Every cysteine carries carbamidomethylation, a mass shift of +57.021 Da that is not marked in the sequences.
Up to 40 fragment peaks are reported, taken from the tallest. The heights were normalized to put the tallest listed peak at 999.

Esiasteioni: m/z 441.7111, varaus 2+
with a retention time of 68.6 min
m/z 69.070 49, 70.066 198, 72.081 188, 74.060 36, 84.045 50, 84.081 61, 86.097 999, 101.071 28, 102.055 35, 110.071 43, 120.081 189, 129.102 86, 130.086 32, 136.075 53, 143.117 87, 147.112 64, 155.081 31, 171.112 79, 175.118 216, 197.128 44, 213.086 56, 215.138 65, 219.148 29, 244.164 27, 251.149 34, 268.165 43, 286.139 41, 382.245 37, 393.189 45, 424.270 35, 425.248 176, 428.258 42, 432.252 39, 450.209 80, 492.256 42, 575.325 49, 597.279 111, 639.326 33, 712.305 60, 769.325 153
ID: IGDFGMSR (low); alternatively IGDFGM[+15.9949]AR (low)
The fragments do not clearly separate these candidates.
Neutral mass: 881.408 Da
Marked peaks for the first candidate:
86.10 → imm(L/I)
120.08 → imm(F)
143.12 → a2
171.11 → b2
175.12 → y1
286.14 → b3
393.19 → y3
450.21 → y4
597.28 → y5
712.31 → y6
769.33 → y7

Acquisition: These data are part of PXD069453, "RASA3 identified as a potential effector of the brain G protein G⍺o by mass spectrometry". The sample material stems from Mus musculus. The peptides come from proteins digested with trypsin. Data were collected on Q Exactive Plus.